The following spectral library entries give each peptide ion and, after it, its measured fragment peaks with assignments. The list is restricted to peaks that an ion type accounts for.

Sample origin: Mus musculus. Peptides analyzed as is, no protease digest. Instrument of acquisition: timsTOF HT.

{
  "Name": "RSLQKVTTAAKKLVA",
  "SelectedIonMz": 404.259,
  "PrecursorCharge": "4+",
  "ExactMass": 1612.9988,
  "masses": [244.1429, 329.2311, 347.7239, 348.2145, 357.2229, 398.2481, 398.7451, 430.2672, 430.2952, 451.7849, 457.2892, 468.2515, 484.2923, 485.2833, 558.3997, 596.3550, 613.3782, 684.4546, 700.4728, 712.4400, 713.4503, 902.5573],
  "heights": [147, 631, 72, 165, 905, 119, 192, 109, 85, 133, 272, 87, 84, 1000, 249, 119, 386, 156, 200, 81, 140, 112],
  "label": ["b2", "a3", "b6-H2O++", "b6-NH3++", "b3", "b7-H2O++", "b7-NH3++", "int KVTT", "y4", "y9++", "a4", "b4-NH3", "b9-H2O++", "b4", "y5", "b5-NH3", "b5", "a6", "y7", "b6", "b13++", "y9"]
}
Confidence: 0.99

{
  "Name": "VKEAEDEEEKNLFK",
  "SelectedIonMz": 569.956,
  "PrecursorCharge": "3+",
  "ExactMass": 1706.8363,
  "masses": [294.1828, 357.2200, 372.1870, 389.7271, 454.2538, 518.7738, 536.9314, 563.9411, 564.2712, 576.2922, 640.8054, 649.4094, 676.3251, 676.8214, 707.8417, 731.8398, 740.8414, 796.3857, 796.8852, 801.3611, 804.8962, 907.4907, 930.4063, 1036.5431],
  "heights": [86, 47, 45, 80, 66, 48, 385, 43, 106, 43, 64, 81, 129, 139, 45, 346, 1000, 54, 97, 74, 295, 52, 49, 44],
  "label": ["y2", "b3", "int EKN", "y6++", "y7++", "y8++", "y13+++", "precursor-H2O+++", "precursor-NH3+++", "y9++", "y10++", "y5", "y11++", "y11++ iso1", "b12++", "y12-H2O++", "y12++", "y13-NH3++", "y13-NH3++ iso1", "b7", "y13++", "y7", "b8", "y8"]
}
Confidence: 0.99

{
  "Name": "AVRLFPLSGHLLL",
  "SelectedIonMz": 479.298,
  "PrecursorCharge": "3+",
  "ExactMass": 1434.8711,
  "masses": [299.2169, 364.2360, 395.2064, 495.3281, 552.3514, 559.3757, 587.3523, 587.3683, 596.3608, 639.3891, 652.8839, 752.4659, 849.5206],
  "heights": [154, 91, 143, 120, 161, 55, 136, 1000, 90, 44, 47, 97, 100],
  "label": ["a3", "int HLL", "int LSGH", "y4", "y5", "a5", "b11-H2O++", "b5", "b11++", "y6", "b12++", "y7", "y8"]
}
Confidence: 0.99

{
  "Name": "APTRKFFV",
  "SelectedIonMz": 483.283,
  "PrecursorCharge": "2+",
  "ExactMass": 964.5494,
  "masses": [342.2054, 351.2066, 412.2262, 424.7414, 447.7611, 554.3409, 630.3678, 673.4103, 683.4014, 701.4084, 777.4363, 797.4676, 831.4430, 848.4764, 894.5180],
  "heights": [169, 84, 85, 311, 993, 593, 226, 287, 180, 891, 109, 1000, 84, 321, 601],
  "label": ["b6-H2O++", "b6++", "y3", "b7++", "y7++", "b5", "int PTRKF", "a6", "b6-H2O", "b6", "int PTRKFF", "y6", "b7-NH3", "b7", "y7"]
}
Confidence: 0.99